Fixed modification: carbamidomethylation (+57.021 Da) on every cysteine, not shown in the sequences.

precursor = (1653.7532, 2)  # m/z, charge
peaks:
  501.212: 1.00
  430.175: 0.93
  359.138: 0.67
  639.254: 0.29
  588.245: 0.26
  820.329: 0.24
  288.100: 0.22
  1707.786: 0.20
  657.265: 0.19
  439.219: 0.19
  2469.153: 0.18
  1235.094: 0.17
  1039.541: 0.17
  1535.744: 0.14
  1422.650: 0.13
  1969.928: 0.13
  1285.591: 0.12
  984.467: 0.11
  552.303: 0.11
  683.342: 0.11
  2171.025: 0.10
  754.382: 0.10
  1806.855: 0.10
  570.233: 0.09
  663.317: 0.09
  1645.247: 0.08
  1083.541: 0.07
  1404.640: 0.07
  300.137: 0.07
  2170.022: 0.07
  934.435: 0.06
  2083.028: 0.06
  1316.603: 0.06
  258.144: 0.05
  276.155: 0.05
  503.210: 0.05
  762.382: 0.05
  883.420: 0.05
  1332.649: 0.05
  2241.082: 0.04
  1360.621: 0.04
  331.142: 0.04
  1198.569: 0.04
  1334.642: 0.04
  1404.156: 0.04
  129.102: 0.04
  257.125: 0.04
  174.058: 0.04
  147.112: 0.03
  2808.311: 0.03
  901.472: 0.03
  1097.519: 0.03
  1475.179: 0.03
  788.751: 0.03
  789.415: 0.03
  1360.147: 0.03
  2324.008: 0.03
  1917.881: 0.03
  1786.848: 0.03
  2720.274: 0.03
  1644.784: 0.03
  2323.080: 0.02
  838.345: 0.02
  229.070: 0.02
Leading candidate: (+42.01)-MNAAASSYPMASLYVGDLHSDVTEAMLYEK
Probability: 0.99
Calculated mass: 3305.4931 Da; Error: -0.4 ppm; Matched intensity: 85%; Bond coverage: 27 of 29; Organism: Homo sapiens; Residues the ladder does not order: P9-M10, G16-D17
Peak annotations:
147.112	y1
276.155	y2
439.219	y3
552.303	y4
683.342	y5
754.382	y6
883.420	y7
984.467	y8
1083.541	y9
1198.569	y10
1285.591	y11
1422.650	y12
1535.744	y13
1707.786	y15
1806.855	y16
1969.928	y17
2083.028	y18
2170.022	y19
2241.082	y20
2469.153	y22
1235.094	y22++
1316.603	y23++
1360.147	y24++
174.058	b1
288.100	b2
359.138	b3
430.175	b4
501.212	b5
588.245	b6
838.345	b8
129.102	y1-H2O
258.144	y2-H2O
1404.640	y12-H2O
570.233	b6-H2O
657.265	b7-H2O
820.329	b8-H2O
331.142	a3
1645.247	p-NH3++
257.125	NAA internal
300.137	PMA internal
663.317	PMASLY internal
2171.025	y19 M+1

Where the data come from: Sample source (organism): Homo sapiens. The sample: strain: HEK293; material: cells; method: affinity purification LC-MS/MS, Q Exactive. The digest was prepared with trypsin. Frag. method: HCD.